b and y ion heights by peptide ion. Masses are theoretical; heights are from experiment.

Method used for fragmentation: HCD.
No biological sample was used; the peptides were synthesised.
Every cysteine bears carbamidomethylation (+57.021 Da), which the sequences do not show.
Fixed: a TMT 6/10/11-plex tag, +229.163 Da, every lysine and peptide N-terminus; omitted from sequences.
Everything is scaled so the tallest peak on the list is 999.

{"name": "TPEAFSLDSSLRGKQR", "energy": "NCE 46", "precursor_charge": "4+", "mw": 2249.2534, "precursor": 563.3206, "peak_list": [[175.1190, 609, "y1"], [303.1775, 30, "y2"], [331.2179, 999, "b1"], [359.2321, 100, "y4^2+"], [387.5735, 250, "y8^3+"], [463.6106, 30, "y10^3+"], [537.3407, 40, "y7^2+"], [541.6440, 20, "y12^3+"], [557.3132, 939, "b3"], [580.8567, 460, "y8^2+"], [628.3503, 579, "b4"], [638.3702, 80, "y9^2+"], [694.9122, 40, "y10^2+"], [717.4569, 60, "y4"], [738.4282, 100, "y11^2+"], [775.4188, 100, "b5"], [811.9624, 40, "y12^2+"], [847.4810, 70, "y13^2+"], [862.4508, 40, "b6"], [1090.5618, 30, "b8"]]}

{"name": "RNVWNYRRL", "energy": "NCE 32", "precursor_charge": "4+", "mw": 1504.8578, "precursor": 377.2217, "peak_list": [[132.1019, 38, "y1"], [193.6393, 207, "b1^2+"], [250.6608, 283, "b2^2+"], [288.2030, 189, "y2"], [300.1950, 207, "b3^2+"], [304.1874, 57, "y4^2+"], [361.2088, 415, "y5^2+"], [386.2713, 38, "b1"], [393.2346, 207, "b4^2+"], [406.8946, 207, "b7^3+"], [450.2561, 698, "b5^2+"], [454.2485, 999, "y6^2+"], [458.9283, 57, "b8^3+"], [503.7827, 264, "y7^2+"], [531.7878, 151, "b6^2+"], [560.8041, 207, "y8^2+"], [599.3827, 19, "b3"], [609.8383, 57, "b7^2+"]]}

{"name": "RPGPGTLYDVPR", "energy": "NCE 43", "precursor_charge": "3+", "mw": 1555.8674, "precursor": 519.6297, "peak_list": [[175.1190, 450, "y1"], [193.6393, 50, "b1^2+"], [270.6764, 30, "b3^2+"], [272.1717, 290, "y2"], [319.2028, 30, "b4^2+"], [347.7135, 40, "b5^2+"], [371.2401, 829, "y3"], [386.2713, 90, "b1"], [398.2374, 120, "b6^2+"], [454.7794, 220, "b7^2+"], [486.2671, 210, "y4"], [509.2718, 10, "y9^2+"], [536.3110, 110, "b8^2+"], [586.3090, 20, "y11^2+"], [593.8245, 999, "b9^2+"], [643.3588, 30, "b10^2+"], [649.3304, 290, "y5"], [694.4198, 20, "b5"], [762.4145, 100, "y6"], [795.4675, 20, "b6"], [863.4622, 30, "y7"], [908.5515, 30, "b7"], [920.4836, 60, "y8"], [1017.5364, 20, "y9"], [1074.5579, 20, "y10"], [1171.6106, 50, "y11"], [1186.6418, 70, "b9"]]}

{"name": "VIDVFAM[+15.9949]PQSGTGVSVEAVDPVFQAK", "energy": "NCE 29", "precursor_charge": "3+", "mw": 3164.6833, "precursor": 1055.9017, "peak_list": [[329.2386, 30, "b1"], [361.7236, 20, "y4^2+"], [376.2757, 250, "y1"], [442.3227, 50, "b2"], [447.3128, 180, "y2"], [459.7841, 80, "y6^2+"], [557.3496, 110, "b3"], [575.3714, 110, "y3"], [656.4180, 160, "b4"], [722.4398, 210, "y4"], [803.4865, 200, "b5"], [821.5082, 30, "y5"], [874.5236, 350, "b6"], [918.5610, 759, "y6"], [1021.5590, 999, "b7"], [1033.5880, 549, "y7"], [1132.6564, 220, "y8"], [1203.6935, 140, "y9"], [1246.6703, 90, "b9"], [1332.7361, 250, "y10"], [1431.8044, 50, "y11"], [1491.7715, 30, "b12"], [1518.8365, 130, "y12"], [1647.8613, 30, "b14"], [1674.9264, 40, "y14"]]}

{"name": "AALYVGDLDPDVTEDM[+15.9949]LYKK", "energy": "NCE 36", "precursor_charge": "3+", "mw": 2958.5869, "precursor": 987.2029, "peak_list": [[301.2073, 230, "b1"], [367.2704, 40, "y2^2+"], [372.2444, 420, "b2"], [376.2757, 230, "y1"], [448.8021, 60, "y3^2+"], [485.3285, 619, "b3"], [505.3441, 70, "y4^2+"], [578.8619, 140, "y5^2+"], [636.3753, 40, "y6^2+"], [648.3918, 719, "b4"], [700.8966, 20, "y7^2+"], [733.5336, 150, "y2"], [747.4603, 420, "b5"], [751.4205, 50, "y8^2+"], [800.9547, 70, "y9^2+"], [804.4817, 90, "b6"], [896.5970, 180, "y3"], [906.9945, 360, "y11^2+"], [919.5087, 529, "b7"], [964.5080, 20, "y12^2+"], [1009.6810, 90, "y4"], [1021.0500, 30, "y13^2+"], [1032.5928, 160, "b8"], [1107.0742, 40, "y15^2+"], [1147.6196, 999, "b9"], [1238.1401, 10, "y17^2+"], [1271.7434, 30, "y6"], [1292.6665, 20, "b19^2+"], [1330.2007, 10, "y19^2+"], [1359.6993, 160, "b11"], [1400.7860, 20, "y7"], [1458.7678, 40, "b12"], [1501.8336, 40, "y8"], [1803.8850, 30, "b15"], [1812.9818, 20, "y11"]]}

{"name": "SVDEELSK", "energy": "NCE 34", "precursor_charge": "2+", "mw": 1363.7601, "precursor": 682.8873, "peak_list": [[317.2022, 490, "b1"], [376.2757, 370, "y1"], [416.2707, 280, "b2"], [463.3078, 420, "y2"], [531.2976, 999, "b3"], [576.3918, 340, "y3"], [660.3402, 230, "b4"], [705.4344, 210, "y4"], [789.3828, 270, "b5"], [834.4770, 390, "y5"], [902.4669, 150, "b6"], [949.5040, 160, "y6"], [989.4989, 70, "b7"], [1048.5724, 110, "y7"]]}

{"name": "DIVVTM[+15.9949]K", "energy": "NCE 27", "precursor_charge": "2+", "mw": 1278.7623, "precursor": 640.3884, "peak_list": [[345.1971, 869, "b1"], [376.2757, 300, "y1"], [458.2812, 819, "b2"], [523.3112, 150, "y2"], [557.3496, 999, "b3"], [624.3588, 549, "y3"], [656.4180, 779, "b4"], [723.4272, 440, "y4"], [757.4657, 240, "b5"], [822.4957, 440, "y5"], [904.5011, 90, "b6"], [935.5797, 260, "y6"]]}

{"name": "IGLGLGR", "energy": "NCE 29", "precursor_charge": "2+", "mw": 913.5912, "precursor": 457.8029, "peak_list": [[175.1190, 638, "y1"], [232.1404, 55, "y2"], [343.2543, 527, "b1"], [400.2757, 166, "b2"], [402.2459, 166, "y4"], [513.3598, 305, "b3"], [515.3300, 83, "y5"], [570.3813, 860, "b4"], [572.3515, 999, "y6"], [683.4653, 805, "b5"], [740.4868, 638, "b6"]]}

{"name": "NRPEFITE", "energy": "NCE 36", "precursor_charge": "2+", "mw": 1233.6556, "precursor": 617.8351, "peak_list": [[148.0604, 319, "y1"], [249.1081, 872, "y2"], [363.7084, 999, "b4^2+"], [437.2426, 701, "b5^2+"], [493.7847, 723, "b6^2+"], [500.3142, 255, "b2"], [544.3085, 659, "b7^2+"], [726.4096, 340, "b4"], [873.4780, 340, "b5"], [986.5621, 202, "b6"]]}

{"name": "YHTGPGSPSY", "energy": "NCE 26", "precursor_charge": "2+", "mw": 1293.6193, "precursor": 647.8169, "peak_list": [[182.0812, 120, "y1"], [269.1132, 50, "y2"], [366.1660, 709, "y3"], [421.7216, 50, "b6^2+"], [453.1980, 60, "y4"], [465.2375, 230, "b7^2+"], [513.7639, 50, "b8^2+"], [530.2924, 120, "b2"], [557.2800, 999, "b9^2+"], [607.2722, 90, "y6"], [631.3401, 999, "b3"], [664.2937, 440, "y7"], [688.3616, 240, "b4"], [765.3414, 50, "y8"], [842.4358, 110, "b6"], [929.4678, 559, "b7"], [1113.5526, 40, "b9"]]}

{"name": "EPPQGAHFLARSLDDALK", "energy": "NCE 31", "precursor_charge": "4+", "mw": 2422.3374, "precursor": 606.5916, "peak_list": [[359.2128, 156, "b1"], [376.2757, 531, "y1"], [456.2656, 140, "b2"], [473.7508, 390, "b7^2+"], [489.3598, 250, "y2"], [538.9770, 453, "y12^3+"], [547.2850, 109, "b8^2+"], [560.3969, 281, "y3"], [562.6561, 62, "y13^3+"], [573.8376, 62, "y8^2+"], [581.6632, 47, "y14^3+"], [583.6476, 328, "b14^3+"], [609.3562, 140, "y9^2+"], [621.9899, 500, "b15^3+"], [645.6689, 203, "b16^3+"], [665.8983, 500, "y10^2+"], [675.4238, 281, "y4"], [681.3769, 94, "b4"], [689.0513, 328, "y17^3+"], [738.3984, 156, "b5"], [739.4324, 999, "y11^2+"], [790.4508, 94, "y5"], [807.9619, 437, "y12^2+"], [809.4355, 484, "b6"], [843.4805, 94, "y13^2+"], [871.9912, 234, "y14^2+"], [932.4812, 94, "b15^2+"]]}

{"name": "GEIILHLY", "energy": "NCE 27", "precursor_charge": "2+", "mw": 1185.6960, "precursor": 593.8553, "peak_list": [[295.1652, 50, "y2"], [416.2343, 10, "b2"], [432.2242, 100, "y3"], [446.7763, 999, "b6^2+"], [503.3184, 559, "b7^2+"], [529.3184, 20, "b3"], [545.3082, 20, "y4"], [642.4024, 130, "b4"], [755.4865, 559, "b5"], [892.5453, 100, "b6"]]}

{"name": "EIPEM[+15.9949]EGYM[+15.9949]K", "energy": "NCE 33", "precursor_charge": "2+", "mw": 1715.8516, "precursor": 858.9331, "peak_list": [[359.2128, 759, "b1"], [376.2757, 120, "y1"], [472.2969, 999, "b2"], [523.3112, 50, "y2"], [569.3496, 20, "b3"], [623.2883, 70, "y8^2+"], [679.8303, 30, "y9^2+"], [686.3745, 20, "y3"], [698.3922, 100, "b4"], [743.3959, 80, "y4"], [845.4276, 20, "b5"], [872.4385, 40, "y5"], [974.4702, 30, "b6"], [1019.4739, 20, "y6"], [1031.4917, 20, "b7"], [1194.5551, 20, "b8"], [1245.5693, 110, "y8"], [1358.6533, 10, "y9"]]}

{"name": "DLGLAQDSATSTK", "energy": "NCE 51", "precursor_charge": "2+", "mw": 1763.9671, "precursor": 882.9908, "peak_list": [[345.1971, 999, "b1"], [376.2757, 90, "y1"], [458.2812, 230, "b2"], [477.3234, 40, "y2"], [515.3027, 490, "b3"], [564.3555, 30, "y3"], [628.3867, 130, "b4"], [665.4031, 10, "y4"], [699.4238, 40, "b5"], [942.5094, 20, "b7"]]}